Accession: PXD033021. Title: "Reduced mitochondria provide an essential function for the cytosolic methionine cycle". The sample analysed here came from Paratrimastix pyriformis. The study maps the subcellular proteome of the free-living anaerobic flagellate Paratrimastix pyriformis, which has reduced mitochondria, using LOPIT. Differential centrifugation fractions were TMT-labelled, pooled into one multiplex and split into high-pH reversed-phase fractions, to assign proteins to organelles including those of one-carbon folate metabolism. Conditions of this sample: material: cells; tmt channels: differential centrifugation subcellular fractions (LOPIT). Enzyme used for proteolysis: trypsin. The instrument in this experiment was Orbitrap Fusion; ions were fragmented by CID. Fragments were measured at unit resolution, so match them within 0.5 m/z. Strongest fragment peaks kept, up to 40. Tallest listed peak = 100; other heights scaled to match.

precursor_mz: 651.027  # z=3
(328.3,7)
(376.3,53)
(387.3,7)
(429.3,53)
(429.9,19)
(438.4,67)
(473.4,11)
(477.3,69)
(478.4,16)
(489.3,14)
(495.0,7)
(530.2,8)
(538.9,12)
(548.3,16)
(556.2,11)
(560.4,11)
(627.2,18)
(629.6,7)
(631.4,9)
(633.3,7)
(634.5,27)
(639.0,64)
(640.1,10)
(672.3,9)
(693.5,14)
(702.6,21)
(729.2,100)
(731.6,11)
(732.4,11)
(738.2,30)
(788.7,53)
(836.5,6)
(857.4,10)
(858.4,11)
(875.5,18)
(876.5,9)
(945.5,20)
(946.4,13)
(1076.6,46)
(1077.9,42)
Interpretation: (+229.16)-VVMITGDMPETATK(+229.16)
Match probability: 0.90
Cleavages seen: 7 of 13
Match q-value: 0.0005
Protein: Ion-transporting P-type ATPase (PAPYR_7381, A0ABQ8UD79)
Location: 659-672
Taxon: Paratrimastix pyriformis
Labelled peaks:
729.2: b12-H2O++
477.3: y2
438.4: y6++
788.7: b13++
376.3: y1
1076.6: b8
738.2: b12++
702.6: b11++
945.5: b7
875.5: y6
478.4: y2 isotope
548.3: y3
693.5: b11-H2O++
946.4: b7 isotope
538.9: b8++
858.4: y6-NH3
473.4: b7++
876.5: y6 isotope
672.3: b4
631.4: y4-H2O or y10-H2O++
495.0: y7-H2O++
387.3: b5++